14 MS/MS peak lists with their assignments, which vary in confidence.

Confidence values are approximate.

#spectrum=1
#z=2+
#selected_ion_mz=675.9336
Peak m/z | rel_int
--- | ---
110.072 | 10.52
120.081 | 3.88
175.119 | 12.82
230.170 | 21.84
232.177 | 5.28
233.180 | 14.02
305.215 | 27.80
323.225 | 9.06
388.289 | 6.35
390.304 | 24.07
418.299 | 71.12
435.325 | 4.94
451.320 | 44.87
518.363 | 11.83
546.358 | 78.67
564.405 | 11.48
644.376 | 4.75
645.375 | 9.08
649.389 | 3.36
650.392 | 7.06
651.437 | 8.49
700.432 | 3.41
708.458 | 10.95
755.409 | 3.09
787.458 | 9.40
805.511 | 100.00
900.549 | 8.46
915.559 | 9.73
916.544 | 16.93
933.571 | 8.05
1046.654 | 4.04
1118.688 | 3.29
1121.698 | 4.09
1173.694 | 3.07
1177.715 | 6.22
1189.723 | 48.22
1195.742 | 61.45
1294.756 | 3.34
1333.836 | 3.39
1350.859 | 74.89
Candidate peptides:
1. [+304.2071]-LQPGSLK[+304.2071] | 0.50
2. [+304.2071]-LQPGSIK[+304.2071] | 0.50
I/L variants: identical fragment masses.
Matched peaks (best match): 451.320 y1, 564.405 y2, 651.437 y3, 708.458 y4, 805.511 y5, 933.571 y6, 418.299 b1, 546.358 b2, 700.432 b4, 787.458 b5, 900.549 b6, 915.559 y6-H2O, 916.544 y6-NH3, 390.304 a1, 518.363 a2, 1350.859 precursor, 305.215 intact tag

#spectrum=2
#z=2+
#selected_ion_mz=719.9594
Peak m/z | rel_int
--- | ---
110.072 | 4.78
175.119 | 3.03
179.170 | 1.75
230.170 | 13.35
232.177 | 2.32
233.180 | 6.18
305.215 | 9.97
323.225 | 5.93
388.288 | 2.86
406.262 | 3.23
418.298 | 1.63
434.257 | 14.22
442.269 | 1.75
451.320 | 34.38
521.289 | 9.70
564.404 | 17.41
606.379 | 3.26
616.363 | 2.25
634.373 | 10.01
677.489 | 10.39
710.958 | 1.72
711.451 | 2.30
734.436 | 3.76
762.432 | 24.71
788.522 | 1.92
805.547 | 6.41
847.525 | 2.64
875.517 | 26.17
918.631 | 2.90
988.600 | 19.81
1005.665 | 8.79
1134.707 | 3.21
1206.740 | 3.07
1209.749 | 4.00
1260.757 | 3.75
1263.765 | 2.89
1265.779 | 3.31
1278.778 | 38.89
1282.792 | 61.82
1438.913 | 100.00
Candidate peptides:
1. [+304.2071]-ESLQLIK[+304.2071] | 0.95
PTMs: a TMTpro tag on the N-terminus and a TMTpro tag on K7 | Molecular formula: C53[13C]14H117N11[15N]4O18
Matched peaks: 451.320 y1, 564.404 y2, 677.489 y3, 805.547 y4, 918.631 y5, 1005.665 y6, 434.257 b1, 521.289 b2, 634.373 b3, 762.432 b4, 875.517 b5, 988.600 b6, 788.522 y4-NH3, 616.363 b3-H2O, 406.262 a1, 606.379 a3, 734.436 a4, 847.525 a5, 710.958 precursor-H2O(2+), 711.451 precursor-NH3(2+), 1438.913 precursor, 442.269 internal SLQL, 305.215 intact tag

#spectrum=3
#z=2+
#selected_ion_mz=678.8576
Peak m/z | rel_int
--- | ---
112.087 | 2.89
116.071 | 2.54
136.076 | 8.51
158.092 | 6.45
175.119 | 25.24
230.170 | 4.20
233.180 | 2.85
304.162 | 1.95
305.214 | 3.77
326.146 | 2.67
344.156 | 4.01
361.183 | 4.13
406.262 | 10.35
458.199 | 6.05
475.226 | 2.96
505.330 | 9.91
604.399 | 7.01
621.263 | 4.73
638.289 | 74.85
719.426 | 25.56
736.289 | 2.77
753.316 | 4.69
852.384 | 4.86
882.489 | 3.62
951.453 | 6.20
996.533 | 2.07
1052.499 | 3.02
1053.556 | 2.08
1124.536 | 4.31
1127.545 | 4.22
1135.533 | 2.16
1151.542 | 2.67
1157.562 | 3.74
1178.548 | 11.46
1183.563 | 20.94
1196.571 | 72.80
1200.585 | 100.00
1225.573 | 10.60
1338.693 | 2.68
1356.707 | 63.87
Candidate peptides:
1. [+304.2071]-TVVDYNGER | 0.99
PTMs: a TMTpro tag on the N-terminus | Molecular formula: C52[13C]7H94N14[15N]2O20
Matched peaks: 175.119 y1, 304.162 y2, 361.183 y3, 475.226 y4, 638.289 y5, 753.316 y6, 852.384 y7, 951.453 y8, 406.262 b1, 505.330 b2, 604.399 b3, 719.426 b4, 882.489 b5, 996.533 b6, 1053.556 b7, 158.092 y1-NH3, 344.156 y3-NH3, 458.199 y4-NH3, 621.263 y5-NH3, 736.289 y6-NH3, 1356.707 precursor, 112.087 imm R-NH3, 136.076 imm Y, 305.214 intact tag

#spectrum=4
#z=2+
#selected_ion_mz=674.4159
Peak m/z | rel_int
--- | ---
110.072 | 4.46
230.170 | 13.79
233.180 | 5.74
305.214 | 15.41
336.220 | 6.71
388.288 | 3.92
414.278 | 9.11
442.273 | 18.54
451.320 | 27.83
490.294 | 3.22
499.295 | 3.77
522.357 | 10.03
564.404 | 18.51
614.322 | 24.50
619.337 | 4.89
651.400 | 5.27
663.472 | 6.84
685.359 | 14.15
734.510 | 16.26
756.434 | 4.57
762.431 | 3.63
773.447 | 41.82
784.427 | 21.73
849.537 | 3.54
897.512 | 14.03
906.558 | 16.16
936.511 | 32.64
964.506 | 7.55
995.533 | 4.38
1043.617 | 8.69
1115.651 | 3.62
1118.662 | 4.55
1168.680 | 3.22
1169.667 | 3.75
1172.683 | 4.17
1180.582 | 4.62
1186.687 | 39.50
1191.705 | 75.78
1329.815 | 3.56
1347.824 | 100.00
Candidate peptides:
1. [+304.2071]-HGDAVLK[+304.2071] | 0.95
PTMs: a TMTpro tag on the N-terminus and a TMTpro tag on K7 | Molecular formula: C48[13C]14H104N12[15N]4O16
Matched peaks: 451.320 y1, 564.404 y2, 663.472 y3, 734.510 y4, 849.537 y5, 906.558 y6, 442.273 b1, 499.295 b2, 614.322 b3, 685.359 b4, 784.427 b5, 897.512 b6, 414.278 a1, 756.434 a5, 1347.824 precursor, 110.072 imm H, 305.214 intact tag

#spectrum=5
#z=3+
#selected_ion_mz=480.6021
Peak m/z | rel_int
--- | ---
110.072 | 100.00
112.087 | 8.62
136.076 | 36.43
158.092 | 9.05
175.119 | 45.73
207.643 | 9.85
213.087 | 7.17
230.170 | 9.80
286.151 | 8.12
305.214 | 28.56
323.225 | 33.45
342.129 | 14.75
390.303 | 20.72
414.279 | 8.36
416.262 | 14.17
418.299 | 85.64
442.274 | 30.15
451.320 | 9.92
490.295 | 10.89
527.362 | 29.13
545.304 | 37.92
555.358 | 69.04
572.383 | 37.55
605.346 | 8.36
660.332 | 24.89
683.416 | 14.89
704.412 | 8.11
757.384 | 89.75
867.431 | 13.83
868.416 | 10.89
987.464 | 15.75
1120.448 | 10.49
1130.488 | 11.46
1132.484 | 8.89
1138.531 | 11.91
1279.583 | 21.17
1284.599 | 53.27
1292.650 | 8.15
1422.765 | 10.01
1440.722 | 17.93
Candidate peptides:
1. [+304.2071]-LHQPDEIQR | 0.99
PTMs: a TMTpro tag on the N-terminus | Molecular formula: C56[13C]7H103N17[15N]2O19
Matched peaks: 175.119 y1, 416.262 y3, 545.304 y4, 660.332 y5, 757.384 y6, 418.299 b1, 555.358 b2, 683.416 b3, 158.092 y1-NH3, 286.151 y2-NH3, 867.431 y7-H2O, 868.416 y7-NH3, 390.303 a1, 527.362 a2, 213.087 internal PD, 342.129 internal PDE, 110.072 imm H, 112.087 imm R-NH3, 305.214 intact tag

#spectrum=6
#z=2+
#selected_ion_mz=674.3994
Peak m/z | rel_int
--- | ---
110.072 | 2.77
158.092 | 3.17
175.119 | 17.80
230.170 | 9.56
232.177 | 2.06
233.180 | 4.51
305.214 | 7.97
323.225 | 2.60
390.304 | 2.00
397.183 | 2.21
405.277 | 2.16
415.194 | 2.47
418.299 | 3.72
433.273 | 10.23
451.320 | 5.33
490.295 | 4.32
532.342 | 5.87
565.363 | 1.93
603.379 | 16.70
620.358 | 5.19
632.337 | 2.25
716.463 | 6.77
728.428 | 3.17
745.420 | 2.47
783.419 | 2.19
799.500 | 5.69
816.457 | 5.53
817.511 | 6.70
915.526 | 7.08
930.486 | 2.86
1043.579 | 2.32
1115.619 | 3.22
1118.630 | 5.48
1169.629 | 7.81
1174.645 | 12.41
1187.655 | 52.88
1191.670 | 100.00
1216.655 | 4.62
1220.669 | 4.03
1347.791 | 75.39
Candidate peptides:
1. [+304.2071]-QVALTVQER | 0.98
PTMs: a TMTpro tag on the N-terminus | Molecular formula: C52[13C]7H103N15[15N]2O18
Matched peaks: 175.119 y1, 632.337 y5, 745.420 y6, 816.457 y7, 915.526 y8, 433.273 b1, 532.342 b2, 603.379 b3, 716.463 b4, 817.511 b5, 158.092 y1-NH3, 415.194 y3-NH3, 799.500 b5-H2O, 405.277 a1, 1347.791 precursor, 305.214 intact tag

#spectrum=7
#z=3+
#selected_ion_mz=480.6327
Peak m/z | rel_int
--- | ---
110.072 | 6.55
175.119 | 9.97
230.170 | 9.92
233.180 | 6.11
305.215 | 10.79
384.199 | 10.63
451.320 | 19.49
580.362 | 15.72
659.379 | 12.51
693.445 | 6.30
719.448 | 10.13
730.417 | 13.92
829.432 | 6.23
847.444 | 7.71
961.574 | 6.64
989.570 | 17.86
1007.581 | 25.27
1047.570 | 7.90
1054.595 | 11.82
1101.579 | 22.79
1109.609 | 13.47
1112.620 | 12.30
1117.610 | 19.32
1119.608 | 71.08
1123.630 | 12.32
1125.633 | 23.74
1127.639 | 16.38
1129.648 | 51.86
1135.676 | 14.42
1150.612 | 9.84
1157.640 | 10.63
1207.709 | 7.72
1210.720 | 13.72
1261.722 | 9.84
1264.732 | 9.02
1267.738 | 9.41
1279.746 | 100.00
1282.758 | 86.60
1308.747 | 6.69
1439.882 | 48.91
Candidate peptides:
1. [+304.2071]-RSQALEK[+304.2071] | 0.90
PTMs: a TMTpro tag on the N-terminus and a TMTpro tag on K7 | Molecular formula: C50[13C]14H112N14[15N]4O18
Matched peaks: 451.320 y1, 580.362 y2, 693.445 y3, 989.570 b6, 961.574 y6-H2O, 659.379 b3-NH3, 730.417 b4-NH3, 1439.882 precursor, 305.215 intact tag

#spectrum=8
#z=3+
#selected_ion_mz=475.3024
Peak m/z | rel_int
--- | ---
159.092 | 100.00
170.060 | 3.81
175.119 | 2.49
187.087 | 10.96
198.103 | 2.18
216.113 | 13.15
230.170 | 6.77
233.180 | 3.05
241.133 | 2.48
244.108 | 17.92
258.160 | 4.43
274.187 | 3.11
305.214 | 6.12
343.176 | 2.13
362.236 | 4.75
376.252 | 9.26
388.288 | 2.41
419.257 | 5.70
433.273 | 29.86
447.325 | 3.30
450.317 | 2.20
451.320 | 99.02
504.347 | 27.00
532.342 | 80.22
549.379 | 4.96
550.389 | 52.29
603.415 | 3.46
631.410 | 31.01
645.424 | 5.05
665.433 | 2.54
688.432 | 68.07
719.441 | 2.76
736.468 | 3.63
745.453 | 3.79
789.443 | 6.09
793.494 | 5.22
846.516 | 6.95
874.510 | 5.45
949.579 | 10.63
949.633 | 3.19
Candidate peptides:
1. [+304.2071]-AGVVGWVK[+304.2071] | 0.99
PTMs: a TMTpro tag on the N-terminus and a TMTpro tag on K8 | Molecular formula: C55[13C]14H112N12[15N]4O15
Matched peaks: 451.320 y1, 550.389 y2, 736.468 y3, 793.494 y4, 376.252 b1, 433.273 b2, 532.342 b3, 631.410 b4, 688.432 b5, 874.510 b6, 719.441 y3-NH3, 504.347 a3, 603.415 a4, 846.516 a6, 216.113 internal GW-CO, 244.108 internal GW, 343.176 internal VGW, 159.092 imm W, 305.214 intact tag

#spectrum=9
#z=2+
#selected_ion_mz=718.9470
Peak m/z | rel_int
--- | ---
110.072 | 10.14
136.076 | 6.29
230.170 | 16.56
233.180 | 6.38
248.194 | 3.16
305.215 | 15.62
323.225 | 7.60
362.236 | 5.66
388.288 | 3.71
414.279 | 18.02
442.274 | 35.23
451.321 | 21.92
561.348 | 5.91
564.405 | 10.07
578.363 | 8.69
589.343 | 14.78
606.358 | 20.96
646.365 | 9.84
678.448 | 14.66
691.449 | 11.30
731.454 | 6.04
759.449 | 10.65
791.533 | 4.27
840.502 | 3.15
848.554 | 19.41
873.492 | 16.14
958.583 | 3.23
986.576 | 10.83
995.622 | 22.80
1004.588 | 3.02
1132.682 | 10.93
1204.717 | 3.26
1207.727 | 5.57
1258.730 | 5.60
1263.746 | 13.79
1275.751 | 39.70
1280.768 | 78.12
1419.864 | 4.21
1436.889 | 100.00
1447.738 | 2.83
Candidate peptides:
1. [+304.2071]-HFGLNLK[+304.2071] | 0.99
PTMs: a TMTpro tag on the N-terminus and a TMTpro tag on K7 | Molecular formula: C55[13C]14H111N13[15N]4O15
Matched peaks: 451.321 y1, 564.405 y2, 678.448 y3, 791.533 y4, 848.554 y5, 995.622 y6, 442.274 b1, 589.343 b2, 646.365 b3, 759.449 b4, 873.492 b5, 986.576 b6, 414.279 a1, 561.348 a2, 731.454 a4, 958.583 a6, 1436.889 precursor, 110.072 imm H, 305.215 intact tag

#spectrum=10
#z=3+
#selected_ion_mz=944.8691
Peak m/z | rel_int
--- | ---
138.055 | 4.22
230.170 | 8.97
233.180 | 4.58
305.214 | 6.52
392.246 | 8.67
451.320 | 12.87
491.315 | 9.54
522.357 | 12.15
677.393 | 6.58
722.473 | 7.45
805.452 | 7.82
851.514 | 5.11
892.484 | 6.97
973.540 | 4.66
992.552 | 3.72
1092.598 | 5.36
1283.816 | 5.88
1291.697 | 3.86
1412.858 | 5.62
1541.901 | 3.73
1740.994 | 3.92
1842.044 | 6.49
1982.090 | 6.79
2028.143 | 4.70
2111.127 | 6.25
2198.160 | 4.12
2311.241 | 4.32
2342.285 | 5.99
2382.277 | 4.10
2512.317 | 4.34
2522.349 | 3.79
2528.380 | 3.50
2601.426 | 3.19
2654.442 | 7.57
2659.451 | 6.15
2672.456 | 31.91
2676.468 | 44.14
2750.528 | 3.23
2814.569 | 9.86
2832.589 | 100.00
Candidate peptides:
1. [+304.2071]-SVWQSVTAQEEK[+304.2071]ESIAK[+304.2071] | 0.99
PTMs: a TMTpro tag on the N-terminus, a TMTpro tag on K12 and a TMTpro tag on K17 | Molecular formula: C107[13C]21H209N25[15N]6O39
Matched peaks: 451.320 y1, 522.357 y2, 722.473 y4, 851.514 y5, 1283.816 y6, 1412.858 y7, 1541.901 y8, 1740.994 y10, 1842.044 y11, 2028.143 y13, 2342.285 y15, 392.246 b1, 491.315 b2, 677.393 b3, 805.452 b4, 892.484 b5, 1092.598 b7, 1291.697 b9, 1982.090 b12, 2111.127 b13, 2198.160 b14, 2311.241 b15, 2382.277 b16, 973.540 b6-H2O, 2832.589 precursor, 305.214 intact tag

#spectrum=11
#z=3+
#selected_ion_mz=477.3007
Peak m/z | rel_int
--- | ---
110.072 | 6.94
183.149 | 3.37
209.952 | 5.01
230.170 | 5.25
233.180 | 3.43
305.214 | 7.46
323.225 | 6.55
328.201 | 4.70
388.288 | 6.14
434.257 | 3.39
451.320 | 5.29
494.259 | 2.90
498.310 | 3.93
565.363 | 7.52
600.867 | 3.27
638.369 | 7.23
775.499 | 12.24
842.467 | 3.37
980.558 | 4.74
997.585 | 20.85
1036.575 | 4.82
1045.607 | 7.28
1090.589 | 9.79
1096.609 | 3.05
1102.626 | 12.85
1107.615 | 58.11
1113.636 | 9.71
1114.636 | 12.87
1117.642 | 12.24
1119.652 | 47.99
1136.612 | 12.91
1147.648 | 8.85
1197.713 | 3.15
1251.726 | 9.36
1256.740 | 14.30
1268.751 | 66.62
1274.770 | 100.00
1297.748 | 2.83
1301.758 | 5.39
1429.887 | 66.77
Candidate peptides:
1. [+304.2071]-GHRPLNK[+304.2071] | 0.90
PTMs: a TMTpro tag on the N-terminus and a TMTpro tag on K7 | Molecular formula: C51[13C]14H110N16[15N]4O15
Matched peaks: 451.320 y1, 565.363 y2, 775.499 y4, 328.201 b3(2+), 638.369 b3-NH3, 1429.887 precursor, 110.072 imm H, 305.214 intact tag

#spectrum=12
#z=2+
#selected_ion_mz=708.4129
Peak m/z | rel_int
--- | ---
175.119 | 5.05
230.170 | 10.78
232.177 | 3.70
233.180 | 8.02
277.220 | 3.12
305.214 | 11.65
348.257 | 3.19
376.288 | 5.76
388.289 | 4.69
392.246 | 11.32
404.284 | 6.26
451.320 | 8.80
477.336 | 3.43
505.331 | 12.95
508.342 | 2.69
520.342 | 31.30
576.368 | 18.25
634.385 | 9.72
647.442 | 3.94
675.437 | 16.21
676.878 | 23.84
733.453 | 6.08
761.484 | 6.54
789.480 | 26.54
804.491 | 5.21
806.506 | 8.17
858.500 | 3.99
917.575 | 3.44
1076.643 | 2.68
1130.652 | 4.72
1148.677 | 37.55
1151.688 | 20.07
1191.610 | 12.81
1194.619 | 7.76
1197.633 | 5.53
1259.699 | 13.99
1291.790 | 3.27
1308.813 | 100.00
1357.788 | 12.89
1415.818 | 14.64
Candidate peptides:
1. [+304.2071]-VTSNMAGK[+304.2071] | 0.90
PTMs: a TMTpro tag on the N-terminus and a TMTpro tag on K8 | Molecular formula: C48[13C]14H108N12[15N]4O18S
Matched peaks: 451.320 y1, 508.342 y2, 404.284 b1, 505.331 b2, 376.288 a1, 477.336 a2, 1415.818 precursor, 305.214 intact tag

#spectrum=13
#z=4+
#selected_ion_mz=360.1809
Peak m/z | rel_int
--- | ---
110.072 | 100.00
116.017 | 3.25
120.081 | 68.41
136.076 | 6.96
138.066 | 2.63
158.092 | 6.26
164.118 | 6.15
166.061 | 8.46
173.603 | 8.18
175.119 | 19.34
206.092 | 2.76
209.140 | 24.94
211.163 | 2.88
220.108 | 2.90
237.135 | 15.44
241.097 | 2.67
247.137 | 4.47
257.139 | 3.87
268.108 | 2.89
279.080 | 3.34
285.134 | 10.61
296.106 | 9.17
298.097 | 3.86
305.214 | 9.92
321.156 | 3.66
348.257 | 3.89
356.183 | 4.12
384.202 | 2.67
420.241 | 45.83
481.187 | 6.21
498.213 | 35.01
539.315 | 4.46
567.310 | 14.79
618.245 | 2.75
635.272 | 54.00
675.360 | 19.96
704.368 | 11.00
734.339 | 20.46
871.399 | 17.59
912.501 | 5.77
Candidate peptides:
1. [+304.2071]-DFHVHC[+57.0215]YR | 0.99
PTMs: a TMTpro tag on the N-terminus and carbamidomethylation on C6 | Molecular formula: C58[13C]7H93N17[15N]2O16S
Matched peaks: 175.119 y1, 498.213 y3, 635.272 y4, 734.339 y5, 871.399 y6, 420.241 b1, 567.310 b2, 704.368 b3, 158.092 y1-NH3, 321.156 y2-NH3, 481.187 y3-NH3, 241.097 y3-NH3(2+), 618.245 y4-NH3, 539.315 a2, 209.140 internal HV-CO, 237.135 internal HV, 257.139 internal FH-CO, 285.134 internal FH, 298.097 internal HC[+57.0215], 384.202 internal FHV, 110.072 imm H, 120.081 imm F, 136.076 imm Y, 305.214 intact tag

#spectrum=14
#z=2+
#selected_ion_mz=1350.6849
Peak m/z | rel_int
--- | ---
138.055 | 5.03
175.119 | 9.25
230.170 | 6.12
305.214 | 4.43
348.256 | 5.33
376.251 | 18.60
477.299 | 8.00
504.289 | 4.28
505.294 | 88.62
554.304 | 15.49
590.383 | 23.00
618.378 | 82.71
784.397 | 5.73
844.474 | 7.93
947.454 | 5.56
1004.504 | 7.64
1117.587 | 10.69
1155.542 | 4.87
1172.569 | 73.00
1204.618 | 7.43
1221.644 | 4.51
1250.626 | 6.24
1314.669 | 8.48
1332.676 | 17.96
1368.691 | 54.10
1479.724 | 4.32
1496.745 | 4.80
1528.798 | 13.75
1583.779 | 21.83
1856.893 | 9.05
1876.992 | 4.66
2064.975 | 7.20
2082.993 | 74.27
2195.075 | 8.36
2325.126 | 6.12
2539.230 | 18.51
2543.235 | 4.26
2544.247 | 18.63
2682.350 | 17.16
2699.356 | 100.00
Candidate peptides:
1. [+304.2071]-AEIPEC[+57.0215]ISQPVPQYTEHLER | 0.99
PTMs: a TMTpro tag on the N-terminus and carbamidomethylation on C6 | Molecular formula: C112[13C]7H187N29[15N]2O38S
Matched peaks: 175.119 y1, 554.304 y4, 784.397 y6, 947.454 y7, 1172.569 y9, 1368.691 y11, 1496.745 y12, 1583.779 y13, 1856.893 y15, 2082.993 y17, 2325.126 y19, 376.251 b1, 505.294 b2, 618.378 b3, 844.474 b5, 1004.504 b6, 1117.587 b7, 1204.618 b8, 1332.676 b9, 1528.798 b11, 1155.542 y9-NH3, 1479.724 y12-NH3, 2064.975 y17-H2O, 1314.669 b9-H2O, 348.256 a1, 477.299 a2, 590.383 a3, 305.214 intact tag

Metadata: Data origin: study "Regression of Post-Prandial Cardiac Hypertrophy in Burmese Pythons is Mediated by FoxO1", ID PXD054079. Taxon: Python bivittatus. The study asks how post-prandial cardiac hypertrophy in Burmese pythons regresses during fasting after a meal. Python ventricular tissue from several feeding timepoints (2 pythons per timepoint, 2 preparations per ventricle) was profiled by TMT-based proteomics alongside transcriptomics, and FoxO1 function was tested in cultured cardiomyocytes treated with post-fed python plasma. Proteins were subjected to digestion with trypsin. Data acquired on Q Exactive HF-X. Processing: isotope clusters collapsed and converted to charge 1; other peaks left as measured.